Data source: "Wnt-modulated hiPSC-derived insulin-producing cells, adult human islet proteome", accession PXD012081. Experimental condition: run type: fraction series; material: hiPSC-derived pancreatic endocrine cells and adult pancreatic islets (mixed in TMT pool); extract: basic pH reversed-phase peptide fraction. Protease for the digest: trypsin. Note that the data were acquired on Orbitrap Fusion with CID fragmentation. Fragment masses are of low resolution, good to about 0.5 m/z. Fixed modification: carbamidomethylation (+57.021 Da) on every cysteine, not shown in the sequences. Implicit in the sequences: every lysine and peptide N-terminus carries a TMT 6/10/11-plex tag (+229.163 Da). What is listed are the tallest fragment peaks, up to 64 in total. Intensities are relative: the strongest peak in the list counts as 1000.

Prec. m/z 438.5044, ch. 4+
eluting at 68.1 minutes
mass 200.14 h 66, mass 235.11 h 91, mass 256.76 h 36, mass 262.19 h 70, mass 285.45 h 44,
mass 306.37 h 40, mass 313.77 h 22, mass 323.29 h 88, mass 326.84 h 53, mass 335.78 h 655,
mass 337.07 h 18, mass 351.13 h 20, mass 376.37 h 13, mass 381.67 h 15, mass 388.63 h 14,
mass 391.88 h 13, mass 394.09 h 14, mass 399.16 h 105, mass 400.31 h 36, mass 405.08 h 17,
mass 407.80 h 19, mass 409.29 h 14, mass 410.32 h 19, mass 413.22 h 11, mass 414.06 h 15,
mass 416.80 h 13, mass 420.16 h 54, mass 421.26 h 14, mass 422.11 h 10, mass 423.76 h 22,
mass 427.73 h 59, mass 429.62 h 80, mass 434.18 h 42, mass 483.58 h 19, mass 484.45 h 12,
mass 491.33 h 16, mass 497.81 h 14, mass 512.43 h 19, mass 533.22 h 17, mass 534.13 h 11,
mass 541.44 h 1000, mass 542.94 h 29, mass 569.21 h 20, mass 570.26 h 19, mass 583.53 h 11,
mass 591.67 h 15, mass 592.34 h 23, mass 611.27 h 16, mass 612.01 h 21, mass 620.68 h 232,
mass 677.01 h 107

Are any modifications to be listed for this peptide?
Nope.

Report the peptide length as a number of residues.
13 residues in total.

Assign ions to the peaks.
200.14 (y(3)++) | 262.19 (y(2)) | 335.78 (y(6)++) | 399.16 (y(3)) | 400.31 (y(3) 13C) | 541.44 (b(7)++) | 542.94 (y(9)++) | 620.68 (b(9)++) | 677.01 (b(10)++)

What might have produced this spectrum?
#1 RPAIWIDTGIHSR - 99%

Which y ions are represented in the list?
y2, y3, y6 and y9.

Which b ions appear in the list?
b7, b9 and b10.